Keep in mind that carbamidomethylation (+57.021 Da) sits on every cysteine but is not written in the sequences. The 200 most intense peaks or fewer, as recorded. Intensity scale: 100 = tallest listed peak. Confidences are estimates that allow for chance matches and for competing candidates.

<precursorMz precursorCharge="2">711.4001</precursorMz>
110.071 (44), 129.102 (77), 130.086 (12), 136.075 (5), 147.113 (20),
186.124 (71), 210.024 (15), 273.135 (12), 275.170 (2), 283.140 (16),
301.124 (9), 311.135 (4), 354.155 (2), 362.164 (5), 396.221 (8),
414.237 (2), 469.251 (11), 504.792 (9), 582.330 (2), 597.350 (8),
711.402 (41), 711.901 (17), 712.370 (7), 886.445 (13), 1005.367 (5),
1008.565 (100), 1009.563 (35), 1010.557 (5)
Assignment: LDGKPVMVIGHQK
Est. probability: 99%
Formula: C63H108N18O17S
Monoisotopic mass: 1420.7861 Da
Precursor error: -0.3 ppm
Backbone bonds with an ion: 6 of 12
From protein: Acetyl-coenzyme A carboxylase carboxyl transferase subunit alpha (accA, Q88MG4)
Organism: Pseudomonas putida
Measured neutral mass: 1420.786 Da
Peak identities: {"110.071": "H immonium", "129.102": "y1-H2O", "130.086": "y1-NH3", "147.113": "y1", "186.124": "internal GK", "275.170": "y2", "396.221": "b4-H2O", "414.237": "b4", "469.251": "y4", "504.792": "y9++", "582.330": "y5", "597.350": "y11++", "711.402": "precursor++", "711.901": "precursor++ isotope", "1008.565": "y9", "1009.563": "y9 isotope", "1010.557": "y9 2nd isotope"}

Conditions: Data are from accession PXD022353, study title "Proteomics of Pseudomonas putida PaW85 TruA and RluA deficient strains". Sample organism: Pseudomonas putida KT2440. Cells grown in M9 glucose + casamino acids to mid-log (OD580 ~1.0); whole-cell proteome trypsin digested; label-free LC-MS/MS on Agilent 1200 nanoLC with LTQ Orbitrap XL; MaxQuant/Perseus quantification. Sample details: strain: PaW85 (KT2440 isogenic); material: whole cells; genotype: wild type; medium: M9 glucose + casamino acids; time: mid-log phase. The peptides result from digestion with trypsin. Source instrument: LTQ Orbitrap XL.